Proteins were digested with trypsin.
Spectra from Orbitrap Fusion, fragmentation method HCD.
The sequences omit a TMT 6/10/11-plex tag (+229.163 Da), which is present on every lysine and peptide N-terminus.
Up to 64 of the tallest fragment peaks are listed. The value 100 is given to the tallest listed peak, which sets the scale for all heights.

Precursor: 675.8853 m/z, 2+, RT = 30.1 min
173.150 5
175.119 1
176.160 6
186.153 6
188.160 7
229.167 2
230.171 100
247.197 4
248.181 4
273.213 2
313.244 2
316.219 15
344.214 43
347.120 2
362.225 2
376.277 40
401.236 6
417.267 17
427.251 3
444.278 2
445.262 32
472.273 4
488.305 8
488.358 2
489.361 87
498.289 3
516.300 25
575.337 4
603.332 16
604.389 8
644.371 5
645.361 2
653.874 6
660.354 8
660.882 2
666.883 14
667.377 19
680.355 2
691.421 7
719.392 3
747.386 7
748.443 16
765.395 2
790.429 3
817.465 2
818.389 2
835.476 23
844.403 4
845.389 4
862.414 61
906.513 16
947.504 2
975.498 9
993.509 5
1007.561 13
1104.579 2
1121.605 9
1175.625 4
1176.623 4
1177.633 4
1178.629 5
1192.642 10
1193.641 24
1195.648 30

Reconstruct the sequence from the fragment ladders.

The precursor, m/z 675.8853 with charge state 2+, has neutral mass 1349.756 Da.

y ions, from the C-terminus, starting at water plus a proton (19.018):
y1 376.277: +357.259 = K(+229.16)
y2 489.361: +113.084 = L/I
y3 604.389: +115.028 = D
y4 691.421: +87.032 = S
y5 748.443: +57.022 = G
y6 835.476: +87.033 = S
y7 906.513: +71.037 = A
y8 1007.561: +101.048 = T
Step from the last y ion to MH+: 343.20 = N with the terminal +229.16

The b ions, taken from the N-terminus, build up from a proton (1.007):
b1 344.214: +343.207 = N with the terminal +229.16
b2 445.262: +101.048 = T
b3 516.300: +71.038 = A
b4 603.332: +87.032 = S
b5 660.354: +57.022 = G
b6 747.386: +87.032 = S
b7 862.414: +115.028 = D
b8 975.498: +113.084 = L/I
From the last b ion up to MH+ less water: 357.25 = K(+229.16)

The match is NTASGSDLK (calculated mass 1349.756 Da). The mass differences alone cannot distinguish L from I.

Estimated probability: 99%
Marked peaks:
230.171,tag ion
316.219,a1
344.214,b1
347.120,internal-SGSD
376.277,y1
417.267,a2
427.251,b2-H2O
445.262,b2
488.305,a3
489.361,y2
498.289,b3-H2O
516.300,b3
575.337,a4
603.332,b4
604.389,y3
660.354,b5
666.883,precursor-H2O^2
667.377,precursor-NH3^2
691.421,y4
719.392,a6
747.386,b6
748.443,y5
817.465,y6-H2O
835.476,y6
844.403,b7-H2O
845.389,b7-NH3
862.414,b7
906.513,y7
947.504,a8
975.498,b8
1007.561,y8